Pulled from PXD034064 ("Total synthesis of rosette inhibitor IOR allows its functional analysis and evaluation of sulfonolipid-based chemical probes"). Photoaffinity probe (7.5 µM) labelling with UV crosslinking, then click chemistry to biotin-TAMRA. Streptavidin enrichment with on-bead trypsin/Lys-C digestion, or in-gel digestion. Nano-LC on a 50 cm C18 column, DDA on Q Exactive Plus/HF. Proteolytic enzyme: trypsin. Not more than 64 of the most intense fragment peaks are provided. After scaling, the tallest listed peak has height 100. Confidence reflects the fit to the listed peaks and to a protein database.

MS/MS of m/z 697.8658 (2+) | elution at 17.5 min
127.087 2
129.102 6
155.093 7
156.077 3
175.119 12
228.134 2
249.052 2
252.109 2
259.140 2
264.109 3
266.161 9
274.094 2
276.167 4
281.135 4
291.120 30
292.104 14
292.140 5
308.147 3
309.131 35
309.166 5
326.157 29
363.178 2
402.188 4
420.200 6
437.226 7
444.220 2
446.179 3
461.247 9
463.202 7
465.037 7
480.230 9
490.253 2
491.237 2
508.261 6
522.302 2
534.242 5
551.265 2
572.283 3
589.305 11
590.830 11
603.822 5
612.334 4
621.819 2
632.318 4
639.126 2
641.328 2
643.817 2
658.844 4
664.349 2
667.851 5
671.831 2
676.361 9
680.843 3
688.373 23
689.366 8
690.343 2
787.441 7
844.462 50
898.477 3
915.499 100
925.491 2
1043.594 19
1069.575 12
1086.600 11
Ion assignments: 915.499 -> y9 | 844.462 -> y8 | 309.131 -> b3 | 291.120 -> b3-H2O | 688.373 -> y6 | 292.104 -> b3-NH3 | 1069.575 -> y10-NH3 | 175.119 -> y1 | 589.305 -> y5 | 1086.600 -> y10 | 480.230 -> b4 | 461.247 -> y4 | 463.202 -> b4-NH3 | 437.226 -> int(HK[+43.0058]AG) | 787.441 -> y7 | 603.822 -> y11-NH3++ | 309.166 -> int(HK[+43.0058]) | 534.242 -> b5-NH3 | 281.135 -> a3 | 276.167 -> y2 | 612.334 -> y11++ | 572.283 -> y5-NH3 | 898.477 -> y9-NH3 | 551.265 -> b5 | 444.220 -> y4-NH3 | 259.140 -> y2-NH3 | 252.109 -> int(NH) | 228.134 -> int(VQ)
Best match: GNHK[+43.0058]AGVVQGQTR - 90%
Modified residues: carbamylation on K4
Calculated monoisotopic mass: 1393.7175 Da
Explained intensity: 68%
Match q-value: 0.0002
Organism: Salpingoeca rosetta
Residues whose order the peaks leave open: G1-N2, G10-Q11